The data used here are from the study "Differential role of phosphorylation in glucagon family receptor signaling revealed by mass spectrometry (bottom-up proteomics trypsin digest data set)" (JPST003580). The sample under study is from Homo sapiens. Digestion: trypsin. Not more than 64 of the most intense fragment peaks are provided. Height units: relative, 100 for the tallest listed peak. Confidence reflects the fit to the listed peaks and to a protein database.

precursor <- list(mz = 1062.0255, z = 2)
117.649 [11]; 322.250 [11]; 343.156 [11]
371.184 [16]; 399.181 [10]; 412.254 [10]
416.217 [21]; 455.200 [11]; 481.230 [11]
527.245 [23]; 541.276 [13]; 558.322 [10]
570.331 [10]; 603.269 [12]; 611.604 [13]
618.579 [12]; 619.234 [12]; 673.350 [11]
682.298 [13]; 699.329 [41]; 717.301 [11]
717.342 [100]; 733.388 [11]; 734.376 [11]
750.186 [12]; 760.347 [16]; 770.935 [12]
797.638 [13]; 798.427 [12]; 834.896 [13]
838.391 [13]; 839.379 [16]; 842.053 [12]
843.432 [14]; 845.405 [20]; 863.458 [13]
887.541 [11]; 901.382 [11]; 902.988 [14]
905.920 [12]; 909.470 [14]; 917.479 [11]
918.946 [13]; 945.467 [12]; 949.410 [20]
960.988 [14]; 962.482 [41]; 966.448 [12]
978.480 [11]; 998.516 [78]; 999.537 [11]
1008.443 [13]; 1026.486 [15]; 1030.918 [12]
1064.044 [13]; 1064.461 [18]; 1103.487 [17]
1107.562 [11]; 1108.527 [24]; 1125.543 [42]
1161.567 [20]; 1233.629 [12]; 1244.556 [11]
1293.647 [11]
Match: LLSSAFDEVYPALPSDVQTA
How sure: probable, 90%
Runners-up: none in contention
Molecular formula: C96H147N21O33
Error: -5.0 ppm
Share of listed intensity explained: 37%
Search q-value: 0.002
Protein match: Importin-5 (IPO5, O00410)
Measured neutral mass: 2122.036 Da
Order not fixed by the main ion series: L1-D7, E8-V9, P11-A12, P14-A20
Assigned peaks: 717.34: y7, 998.52: y10, 1125.54: b10, 699.33: y7-H2O, 962.48: b9, 527.25: internal PSDVQ, 845.41: b8-H2O, 1161.57: y11, 603.27: y6-NH3, 1293.65: b12, 734.38: b7